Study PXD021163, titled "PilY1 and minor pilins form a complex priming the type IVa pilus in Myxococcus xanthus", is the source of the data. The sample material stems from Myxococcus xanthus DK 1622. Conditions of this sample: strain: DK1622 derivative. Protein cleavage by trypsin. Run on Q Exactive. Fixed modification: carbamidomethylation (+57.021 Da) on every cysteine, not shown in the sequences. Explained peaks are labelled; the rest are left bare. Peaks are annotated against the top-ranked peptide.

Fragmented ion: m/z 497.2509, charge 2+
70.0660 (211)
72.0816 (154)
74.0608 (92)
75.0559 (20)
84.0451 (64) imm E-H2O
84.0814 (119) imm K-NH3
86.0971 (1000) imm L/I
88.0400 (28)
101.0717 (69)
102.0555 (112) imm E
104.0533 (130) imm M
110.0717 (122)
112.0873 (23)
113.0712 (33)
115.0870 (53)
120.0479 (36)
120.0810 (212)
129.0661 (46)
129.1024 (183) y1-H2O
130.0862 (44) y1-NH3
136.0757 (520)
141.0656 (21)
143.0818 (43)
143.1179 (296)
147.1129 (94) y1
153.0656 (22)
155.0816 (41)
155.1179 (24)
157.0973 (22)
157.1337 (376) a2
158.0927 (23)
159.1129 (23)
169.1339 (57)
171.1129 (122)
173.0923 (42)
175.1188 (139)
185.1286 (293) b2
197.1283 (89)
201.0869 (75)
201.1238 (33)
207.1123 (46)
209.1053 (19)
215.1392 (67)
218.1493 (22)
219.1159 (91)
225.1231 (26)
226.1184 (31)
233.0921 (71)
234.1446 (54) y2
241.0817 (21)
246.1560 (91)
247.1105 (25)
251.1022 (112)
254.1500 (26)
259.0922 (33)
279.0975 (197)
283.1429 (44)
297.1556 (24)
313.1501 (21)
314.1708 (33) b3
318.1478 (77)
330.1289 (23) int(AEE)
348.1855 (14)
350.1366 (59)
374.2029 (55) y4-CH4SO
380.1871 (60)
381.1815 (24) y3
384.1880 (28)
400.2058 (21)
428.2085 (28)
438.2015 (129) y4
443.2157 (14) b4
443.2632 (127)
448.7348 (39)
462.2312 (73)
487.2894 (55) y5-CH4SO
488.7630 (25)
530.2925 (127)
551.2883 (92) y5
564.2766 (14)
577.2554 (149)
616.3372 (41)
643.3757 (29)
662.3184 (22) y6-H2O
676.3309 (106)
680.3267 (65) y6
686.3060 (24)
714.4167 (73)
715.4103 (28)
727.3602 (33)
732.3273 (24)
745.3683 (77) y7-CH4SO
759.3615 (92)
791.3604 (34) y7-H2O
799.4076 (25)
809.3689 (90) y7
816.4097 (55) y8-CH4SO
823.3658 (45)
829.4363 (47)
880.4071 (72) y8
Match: LAEELGM[+15.9949]SK
Estimated probability: 99%
Not ruled out: n/a
Precursor error: +2.4 ppm
Share of listed intensity explained: 40%
Cleavages seen: 8 of 8
Taxon: Myxococcus xanthus
Precursor neutral mass: 992.487 Da
Likely interfering peptide: GIM[+15.9949]VDSEAR/2 at m/z 497.24, with 171.1129 -> b2 | 175.1188 -> y1 | 246.1560 -> y2 | 318.1478 -> b3 | 462.2312 -> y4 | 577.2554 -> y5 | 823.3658 -> y7